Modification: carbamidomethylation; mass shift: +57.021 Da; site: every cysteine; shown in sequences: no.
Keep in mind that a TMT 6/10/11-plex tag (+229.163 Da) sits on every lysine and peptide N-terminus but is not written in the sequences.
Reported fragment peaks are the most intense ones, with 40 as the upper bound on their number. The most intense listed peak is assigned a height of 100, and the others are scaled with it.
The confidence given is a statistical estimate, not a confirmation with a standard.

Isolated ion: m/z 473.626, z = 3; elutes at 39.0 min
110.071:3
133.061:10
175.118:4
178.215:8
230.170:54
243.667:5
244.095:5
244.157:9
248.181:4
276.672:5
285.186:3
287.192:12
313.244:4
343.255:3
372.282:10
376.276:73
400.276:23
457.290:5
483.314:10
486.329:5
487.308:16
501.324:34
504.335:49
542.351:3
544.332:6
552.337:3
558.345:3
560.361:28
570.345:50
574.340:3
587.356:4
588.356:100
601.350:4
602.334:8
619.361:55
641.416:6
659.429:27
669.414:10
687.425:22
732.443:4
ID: GITVSLDQK
Assignment confidence: 50%
Alternatives: GITSVLDQK (45%)
Fragment annotation (top candidate): {"376.276": "y1 +K", "504.335": "y2 +Q", "619.361": "y3 +D", "732.443": "y4 +L", "287.192": "b1 +G", "400.276": "b2 +I", "501.324": "b3 +T", "687.425": "b5 +VS", "487.308": "y2-17", "244.157": "y2-17(2+)", "601.350": "y3-18", "602.334": "y3-17", "483.314": "b3-18", "669.414": "b5-18", "372.282": "a2", "659.429": "a5", "244.095": "DQ internal", "230.170": "intact tag"}

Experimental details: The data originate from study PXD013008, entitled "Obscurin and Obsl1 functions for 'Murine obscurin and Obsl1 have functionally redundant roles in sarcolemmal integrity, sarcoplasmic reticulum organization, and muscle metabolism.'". The sample was sourced from Mus musculus. Recorded for this sample: run type: fraction series; material: soleus muscle. The proteins were cleaved with trypsin. The spectra come from LTQ Orbitrap Elite, and fragmentation was by HCD.